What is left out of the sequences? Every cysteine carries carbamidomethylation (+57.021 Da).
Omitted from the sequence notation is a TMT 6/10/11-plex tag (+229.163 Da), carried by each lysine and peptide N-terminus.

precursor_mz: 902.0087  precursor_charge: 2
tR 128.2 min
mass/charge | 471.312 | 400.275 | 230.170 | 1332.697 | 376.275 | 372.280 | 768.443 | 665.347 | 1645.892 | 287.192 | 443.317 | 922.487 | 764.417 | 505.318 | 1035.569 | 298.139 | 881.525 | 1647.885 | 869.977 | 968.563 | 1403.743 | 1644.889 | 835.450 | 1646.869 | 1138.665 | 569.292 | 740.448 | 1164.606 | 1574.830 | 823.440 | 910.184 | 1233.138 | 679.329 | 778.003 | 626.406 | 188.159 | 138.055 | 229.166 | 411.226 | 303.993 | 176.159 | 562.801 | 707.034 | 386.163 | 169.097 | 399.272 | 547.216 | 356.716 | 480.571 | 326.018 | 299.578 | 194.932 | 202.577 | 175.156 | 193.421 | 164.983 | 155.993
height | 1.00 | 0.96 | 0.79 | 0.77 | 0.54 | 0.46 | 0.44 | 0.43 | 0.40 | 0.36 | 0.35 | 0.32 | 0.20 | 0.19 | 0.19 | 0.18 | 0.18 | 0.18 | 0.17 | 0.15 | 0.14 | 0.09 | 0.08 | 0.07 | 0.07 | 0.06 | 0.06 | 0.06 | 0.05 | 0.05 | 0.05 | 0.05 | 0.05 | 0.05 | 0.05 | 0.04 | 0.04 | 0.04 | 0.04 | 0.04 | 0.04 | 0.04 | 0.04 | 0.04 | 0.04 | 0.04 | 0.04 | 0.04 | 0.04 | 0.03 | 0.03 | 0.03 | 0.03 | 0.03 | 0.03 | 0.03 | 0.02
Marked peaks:
ion	m/z
y1 +K	376.275
y2 +E	505.318
y3 +C	665.347
y4 +V	764.417
y5 +A	835.450
y6 +S	922.487
y7 +I	1035.569
y8 +E	1164.606
y10 +PA	1332.697
y11 +A	1403.743
b1 +G	287.192
b2 +L	400.275
b3 +A	471.312
b6 +PAE	768.443
b7 +I	881.525
b8 +S	968.563
b10 +AV	1138.665
a2	372.280
a3	443.317
a6	740.448
int. AP	169.097
int. PAE	298.139
int. PAEI	411.226
int. PAEISA	569.292
whole tag	230.170
First choice: GLAPAEISAVCEK (very high, 99%)
Chemical formula: C73[13C]8H137N17[15N]2O24S
Calculated mass: 1802.0014 Da
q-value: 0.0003
Protein match: Stimulator of interferon genes protein (STING1, Q86WV6)
Position in protein: 138-150
Species: Homo sapiens
Precursor neutral mass: 1802.003 Da

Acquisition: The sample comes from Homo sapiens. Digestion was done with trypsin. MS/MS on Q Exactive, fragmentation by HCD.